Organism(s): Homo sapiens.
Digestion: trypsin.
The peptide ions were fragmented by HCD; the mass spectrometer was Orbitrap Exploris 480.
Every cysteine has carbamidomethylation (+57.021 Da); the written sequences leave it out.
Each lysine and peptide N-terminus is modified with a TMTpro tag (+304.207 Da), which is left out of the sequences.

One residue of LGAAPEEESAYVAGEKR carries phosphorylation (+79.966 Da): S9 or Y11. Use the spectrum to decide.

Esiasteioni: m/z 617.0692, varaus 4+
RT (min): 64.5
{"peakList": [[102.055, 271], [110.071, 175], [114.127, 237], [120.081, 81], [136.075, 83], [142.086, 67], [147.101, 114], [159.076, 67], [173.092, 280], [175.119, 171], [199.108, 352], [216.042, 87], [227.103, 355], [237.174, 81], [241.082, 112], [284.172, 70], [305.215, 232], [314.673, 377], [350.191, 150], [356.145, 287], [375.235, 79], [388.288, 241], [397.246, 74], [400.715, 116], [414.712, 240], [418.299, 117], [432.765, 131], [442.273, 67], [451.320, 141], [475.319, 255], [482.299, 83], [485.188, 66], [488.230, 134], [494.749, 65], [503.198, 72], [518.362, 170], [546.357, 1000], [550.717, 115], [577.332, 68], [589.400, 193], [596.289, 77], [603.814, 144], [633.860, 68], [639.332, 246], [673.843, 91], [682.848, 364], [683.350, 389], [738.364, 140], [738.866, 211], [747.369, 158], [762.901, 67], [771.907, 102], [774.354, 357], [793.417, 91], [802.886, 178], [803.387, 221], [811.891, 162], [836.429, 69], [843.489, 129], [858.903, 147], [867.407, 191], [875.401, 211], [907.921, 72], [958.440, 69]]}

The modification must be on Y11, not on S9, to fit y7^2+ at 603.814 and y8^2+ at 639.332. Position of the modification: Y11. Written out: LGAAPEEESAY[Phospho]VAGEKR.

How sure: secure, 99%
Ions assigned: 102.055: E immonium, 136.075: Y immonium, 175.119: y1, 216.042: Y(ph) immonium, 305.215: cleaved tag, 356.145: int(PEE), 397.246: y4^2+, 418.299: b1, 432.765: y5^2+, 475.319: b2, 482.299: y6^2+, 485.188: int(PEEE), 518.362: a3, 546.357: b3, 603.814: y7^2+, 639.332: y8^2+, 673.843: y9-H2O^2+, 682.848: y9^2+, 683.350: y9^2+ isotope, 738.364: y10-H2O^2+, 738.866: y10-H2O^2+ isotope, 747.369: y10^2+, 802.886: y11-H2O^2+, 803.387: y11-H2O^2+ isotope, 811.891: y11^2+, 843.489: b6, 867.407: y12-H2O^2+